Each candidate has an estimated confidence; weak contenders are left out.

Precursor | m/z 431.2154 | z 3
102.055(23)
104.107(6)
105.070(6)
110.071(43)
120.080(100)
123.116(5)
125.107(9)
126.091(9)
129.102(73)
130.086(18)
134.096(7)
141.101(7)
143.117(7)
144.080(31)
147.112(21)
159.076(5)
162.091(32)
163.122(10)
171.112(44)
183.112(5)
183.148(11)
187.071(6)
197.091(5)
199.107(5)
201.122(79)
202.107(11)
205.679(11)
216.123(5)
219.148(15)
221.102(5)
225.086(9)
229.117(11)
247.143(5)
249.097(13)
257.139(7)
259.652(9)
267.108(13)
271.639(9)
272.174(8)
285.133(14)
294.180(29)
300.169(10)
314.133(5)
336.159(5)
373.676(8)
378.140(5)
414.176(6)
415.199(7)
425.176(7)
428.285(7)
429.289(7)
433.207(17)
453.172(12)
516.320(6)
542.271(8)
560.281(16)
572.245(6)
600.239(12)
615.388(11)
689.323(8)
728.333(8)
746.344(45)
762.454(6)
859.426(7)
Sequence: [Acetyl]-FKDLGEEHFK
How sure: 85%
Close rivals: FK[Acetyl]DLGEEHFK, 10%
Molecular formula: C60H86N14O18
Calculated mass: 1290.6245 Da
Explained intensity: 73%
Bonds covered: 7 of 9
Residues the ladder does not order: F1-D3
Ion assignments, taking the likeliest candidate:
102.055: immonium E
110.071: immonium H
120.080: immonium F
129.102: y1-H2O
130.086: y1-NH3
143.117: internal-LG-CO
147.112: y1
159.076: internal-GE-CO
162.091: a1
171.112: internal-LG
187.071: internal-GE
201.122: internal-DL-CO
216.123: y3++
229.117: internal-DL
249.097: internal-EH-H2O
257.139: internal-HF-CO
267.108: internal-EH
271.639: y4-H2O++
285.133: internal-HF
294.180: y2
300.169: b2-H2O
336.159: y5-H2O++
373.676: y6++
414.176: internal-EHF
415.199: b3-H2O
433.207: b3
453.172: internal-GEEH
542.271: y4-H2O
560.281: y4
689.323: y5
728.333: y6-H2O
746.344: y6
859.426: y7

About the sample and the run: Sample source (organism): Mus musculus. Sample details: treatment: anti-DBT antibody pull-down. Protease: trypsin. The instrument was Q Exactive, and the fragmentation method was HCD.